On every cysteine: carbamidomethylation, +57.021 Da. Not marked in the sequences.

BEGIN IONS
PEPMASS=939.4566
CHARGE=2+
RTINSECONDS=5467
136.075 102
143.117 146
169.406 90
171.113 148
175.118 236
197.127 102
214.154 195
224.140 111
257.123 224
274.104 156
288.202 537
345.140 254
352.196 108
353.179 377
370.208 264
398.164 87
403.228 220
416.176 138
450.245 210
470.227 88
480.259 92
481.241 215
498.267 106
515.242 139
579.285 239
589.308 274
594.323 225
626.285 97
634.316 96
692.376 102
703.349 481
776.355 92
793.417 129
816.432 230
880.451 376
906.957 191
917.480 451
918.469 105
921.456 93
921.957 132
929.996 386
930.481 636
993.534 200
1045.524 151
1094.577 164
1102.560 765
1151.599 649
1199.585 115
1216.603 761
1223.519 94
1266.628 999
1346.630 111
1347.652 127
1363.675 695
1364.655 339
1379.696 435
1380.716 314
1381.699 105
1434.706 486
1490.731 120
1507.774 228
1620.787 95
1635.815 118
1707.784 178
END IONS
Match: AVSGEAFNGQTLNWDIR
Chance of being right: 90%
Also possible: nothing close
Modified residues: none; Elemental formula: C82H124N24O27; Monoisotopic mass: 1876.9068 Da; Explained intensity: 39%; From protein: SCP-2 sterol transfer family protein (JAZ07_15750, A0A9E4N4I3); Position in protein: 41-57; Measured neutral mass: 1876.899 Da; Order taken from the database: A1-V2, S3-E5, G9-Q10
Fragment assignments: 143.117 a2; 171.113 b2; 175.118 y1; 274.104 internal SGE; 288.202 y2; 345.140 internal SGEA; 403.228 y3; 515.242 b6; 589.308 y4; 703.349 y5; 776.355 b8; 816.432 y6; 917.480 y7; 1102.560 y9; 1199.585 y10-NH3; 1216.603 y10; 1363.675 y11; 1434.706 y12

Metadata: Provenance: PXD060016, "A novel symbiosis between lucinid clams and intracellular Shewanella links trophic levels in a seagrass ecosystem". Conditions of this sample: organism: Loripes orbiculatus with symbionts (Candidatus Thiodiazotropha taylori, Shewanella sp.); material: gill tissue; setting: intertidal seagrass sediment. The proteins underwent trypsin digestion. Precursors were fragmented using HCD; instrument: Q Exactive HF.